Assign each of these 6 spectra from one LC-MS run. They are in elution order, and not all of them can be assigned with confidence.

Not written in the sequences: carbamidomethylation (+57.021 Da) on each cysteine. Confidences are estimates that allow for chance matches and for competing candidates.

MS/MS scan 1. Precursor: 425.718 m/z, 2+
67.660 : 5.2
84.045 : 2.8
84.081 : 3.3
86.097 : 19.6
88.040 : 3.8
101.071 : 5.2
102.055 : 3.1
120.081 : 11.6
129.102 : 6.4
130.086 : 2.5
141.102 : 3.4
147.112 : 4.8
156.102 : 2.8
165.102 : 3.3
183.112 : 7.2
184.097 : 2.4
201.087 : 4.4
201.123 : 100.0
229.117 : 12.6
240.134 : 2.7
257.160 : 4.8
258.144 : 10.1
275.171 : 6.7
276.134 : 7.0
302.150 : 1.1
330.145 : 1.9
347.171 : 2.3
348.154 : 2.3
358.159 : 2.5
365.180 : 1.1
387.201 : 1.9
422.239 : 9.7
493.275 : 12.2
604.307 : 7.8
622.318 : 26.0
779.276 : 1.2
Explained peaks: 147.11 (y1 +K), 275.17 (y2 +Q), 422.24 (y3 +F), 493.28 (y4 +A), 622.32 (y5 +E), 229.12 (b2 +DL), 358.16 (b3 +E), 129.10 (y1-H2O), 130.09 (y1-NH3), 257.16 (y2-H2O), 258.14 (y2-NH3), 604.31 (y5-H2O), 88.04 (a1), 201.12 (a2), 201.09 (int EA), 276.13 (int FQ), 330.15 (int EAF-H2O), 347.17 (int AFQ), 348.15 (int EAF), 84.05 (imm E-H2O), 84.08 (imm K-NH3), 86.10 (imm L/I), 101.07 (imm Q), 102.06 (imm E), 120.08 (imm F)
Possible sequences: {"DLEAFQK": "90%"}
Molecular formula: C38H59N9O13
Calculated monoisotopic mass: 849.4232 Da
Observed mass: 849.421 Da

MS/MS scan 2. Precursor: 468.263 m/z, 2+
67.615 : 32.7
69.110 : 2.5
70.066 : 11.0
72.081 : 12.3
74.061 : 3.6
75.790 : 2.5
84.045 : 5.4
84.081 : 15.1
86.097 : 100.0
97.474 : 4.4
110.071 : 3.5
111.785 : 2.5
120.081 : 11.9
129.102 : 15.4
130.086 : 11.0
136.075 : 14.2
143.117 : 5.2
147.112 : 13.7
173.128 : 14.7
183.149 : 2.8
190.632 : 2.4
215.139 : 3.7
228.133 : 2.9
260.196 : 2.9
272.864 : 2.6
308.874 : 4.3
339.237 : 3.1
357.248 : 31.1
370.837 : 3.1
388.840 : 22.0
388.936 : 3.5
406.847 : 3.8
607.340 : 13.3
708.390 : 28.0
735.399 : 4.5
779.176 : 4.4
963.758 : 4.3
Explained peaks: 147.11 (y1 +K), 260.20 (y2 +I), 357.25 (y3 +P), 607.34 (y5 +SY), 708.39 (y6 +T), 228.13 (b3 +GGL), 129.10 (y1-H2O), 130.09 (y1-NH3), 339.24 (y3-H2O), 215.14 (int LT), 70.07 (imm P), 74.06 (imm T), 84.08 (imm K-NH3), 86.10 (imm L/I), 136.08 (imm Y)
Possible sequences: {"GGLTSYPIK": "85%"}
Molecular formula: C43H70N10O13
Calculated monoisotopic mass: 934.5124 Da
Observed mass: 934.511 Da

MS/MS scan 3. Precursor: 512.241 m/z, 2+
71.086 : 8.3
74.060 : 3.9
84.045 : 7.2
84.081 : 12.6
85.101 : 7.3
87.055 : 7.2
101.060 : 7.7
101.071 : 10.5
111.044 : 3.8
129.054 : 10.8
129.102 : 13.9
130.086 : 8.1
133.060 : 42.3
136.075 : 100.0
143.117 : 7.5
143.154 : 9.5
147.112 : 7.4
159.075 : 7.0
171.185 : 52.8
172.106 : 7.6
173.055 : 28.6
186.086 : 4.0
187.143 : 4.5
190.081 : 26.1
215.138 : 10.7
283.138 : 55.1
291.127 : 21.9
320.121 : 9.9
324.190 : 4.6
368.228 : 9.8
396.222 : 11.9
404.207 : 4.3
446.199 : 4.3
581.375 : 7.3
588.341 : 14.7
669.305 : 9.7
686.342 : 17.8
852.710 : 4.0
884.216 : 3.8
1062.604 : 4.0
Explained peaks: no ion series assigned
Possible sequences: not identified
Observed mass: 1022.467 Da

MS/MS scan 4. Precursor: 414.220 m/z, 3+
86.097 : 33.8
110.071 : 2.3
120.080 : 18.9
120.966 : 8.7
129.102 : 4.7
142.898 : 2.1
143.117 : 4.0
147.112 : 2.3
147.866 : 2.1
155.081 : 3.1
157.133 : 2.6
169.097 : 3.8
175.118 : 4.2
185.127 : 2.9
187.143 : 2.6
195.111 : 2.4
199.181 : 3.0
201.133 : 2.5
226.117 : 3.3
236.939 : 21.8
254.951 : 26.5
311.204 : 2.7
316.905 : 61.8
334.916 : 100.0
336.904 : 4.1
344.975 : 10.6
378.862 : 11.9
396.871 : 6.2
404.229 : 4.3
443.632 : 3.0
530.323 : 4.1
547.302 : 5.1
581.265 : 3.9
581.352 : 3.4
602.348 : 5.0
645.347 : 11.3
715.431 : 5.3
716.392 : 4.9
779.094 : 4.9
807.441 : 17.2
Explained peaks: no ion series assigned
Possible sequences: unassigned
Observed mass: 1239.638 Da

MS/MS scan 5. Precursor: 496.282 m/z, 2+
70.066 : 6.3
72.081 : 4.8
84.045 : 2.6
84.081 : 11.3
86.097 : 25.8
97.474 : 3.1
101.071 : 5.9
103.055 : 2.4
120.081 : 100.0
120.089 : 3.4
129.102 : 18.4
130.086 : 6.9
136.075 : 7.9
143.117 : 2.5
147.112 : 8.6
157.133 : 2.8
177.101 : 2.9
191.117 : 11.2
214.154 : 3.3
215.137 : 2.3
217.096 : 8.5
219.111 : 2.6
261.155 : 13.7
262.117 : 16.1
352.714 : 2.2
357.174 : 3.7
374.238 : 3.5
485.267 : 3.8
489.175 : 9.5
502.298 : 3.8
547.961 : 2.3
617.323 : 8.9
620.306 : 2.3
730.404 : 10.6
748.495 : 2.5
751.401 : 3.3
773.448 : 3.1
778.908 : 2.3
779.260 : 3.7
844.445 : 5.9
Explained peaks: no ion series assigned
Possible sequences: unidentified
Observed mass: 990.549 Da

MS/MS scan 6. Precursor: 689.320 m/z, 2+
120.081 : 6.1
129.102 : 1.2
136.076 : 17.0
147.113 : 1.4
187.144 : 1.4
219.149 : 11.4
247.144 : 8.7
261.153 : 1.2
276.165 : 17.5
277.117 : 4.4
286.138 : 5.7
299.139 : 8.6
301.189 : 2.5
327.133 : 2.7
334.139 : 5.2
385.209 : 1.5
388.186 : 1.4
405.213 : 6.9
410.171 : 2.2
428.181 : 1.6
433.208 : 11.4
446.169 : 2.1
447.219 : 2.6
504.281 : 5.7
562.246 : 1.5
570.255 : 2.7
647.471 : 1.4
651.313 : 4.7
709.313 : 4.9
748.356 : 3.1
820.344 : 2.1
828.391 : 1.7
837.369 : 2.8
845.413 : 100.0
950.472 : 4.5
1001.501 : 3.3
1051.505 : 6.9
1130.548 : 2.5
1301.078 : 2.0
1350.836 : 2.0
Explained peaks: 147.11 (y1 +K), 447.22 (y4 +NDA), 562.25 (y5 +D), 709.31 (y6 +F), 837.37 (y7 +Q), 1051.51 (y9 +TI), 327.13 (b2 +YY), 428.18 (b3 +T), 129.10 (y1-H2O), 820.34 (y7-NH3), 410.17 (b3-H2O), 651.31 (b5-H2O), 299.14 (a2), 120.08 (imm F), 136.08 (imm Y)
Possible sequences: {"YYTIQFDNDAK": "65%", "YYTIQFDGENK": "25%"}
Observed mass: 1376.625 Da
Probably mixed in: VFEGVPPPYDTR (2+, m/z 688.85): 247.14 (b2), 276.17 (y2), 433.21 (b4), 748.36 (y6), 845.41 (y7), 1001.50 (y9), 1130.55 (y10)

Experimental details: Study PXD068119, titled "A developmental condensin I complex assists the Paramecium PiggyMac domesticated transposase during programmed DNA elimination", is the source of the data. Biological source: Paramecium tetraurelia. Proximity-labelled proteins separated in gel; plugs destained, reduced (DTT), alkylated (IAA), trypsin digested, ZipTip desalted; nano-LC C18 98-min gradient on Q Exactive Plus, positive mode, Top20 HCD DDA. For digestion, trypsin was used.